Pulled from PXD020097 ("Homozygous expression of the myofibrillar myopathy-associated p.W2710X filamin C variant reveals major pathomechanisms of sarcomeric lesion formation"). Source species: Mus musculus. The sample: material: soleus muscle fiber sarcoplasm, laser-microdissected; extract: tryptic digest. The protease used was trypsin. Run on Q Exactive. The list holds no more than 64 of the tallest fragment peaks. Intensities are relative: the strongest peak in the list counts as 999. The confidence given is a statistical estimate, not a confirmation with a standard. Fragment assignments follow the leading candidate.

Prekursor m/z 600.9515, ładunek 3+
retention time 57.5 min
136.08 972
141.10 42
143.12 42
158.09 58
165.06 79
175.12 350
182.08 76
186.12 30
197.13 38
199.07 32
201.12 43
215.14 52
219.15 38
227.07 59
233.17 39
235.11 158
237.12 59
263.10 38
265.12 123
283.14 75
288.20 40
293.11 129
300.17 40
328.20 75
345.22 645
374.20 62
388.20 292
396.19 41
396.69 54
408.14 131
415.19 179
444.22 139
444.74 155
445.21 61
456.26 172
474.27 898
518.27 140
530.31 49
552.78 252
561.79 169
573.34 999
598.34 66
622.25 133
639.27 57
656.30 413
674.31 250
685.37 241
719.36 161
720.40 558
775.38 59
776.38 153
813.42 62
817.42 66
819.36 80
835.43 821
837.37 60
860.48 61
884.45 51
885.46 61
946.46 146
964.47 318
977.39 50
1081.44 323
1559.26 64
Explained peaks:
ion	m/z
y1 +R	175.12
y2 +L	288.20
y3 +G	345.22
y4 +E	474.27
y5 +V	573.34
y6 +F	720.40
y7 +D	835.43
y8 +E	964.47
b2 +(cam)-NK	300.17
b3 +D	415.19
b6 +TGT	674.31
b7 +Y	837.37
b9 +ED	1081.44
y1-17	158.09
y3-17	328.20
y4-18	456.26
y7-18	817.42
y8-18	946.46
b2-17	283.14
b6-18	656.30
b7-18	819.36
int DF-28	235.11
int TY-28	237.12
int DF	263.10
int TY	265.12
int YE	293.11
int YED	408.14
immonium Y	136.08
Leading candidate: (cam)-NKDTGTYEDFVEGLR
Assignment confidence: more likely than not, 70%
Measured neutral mass: 1799.833 Da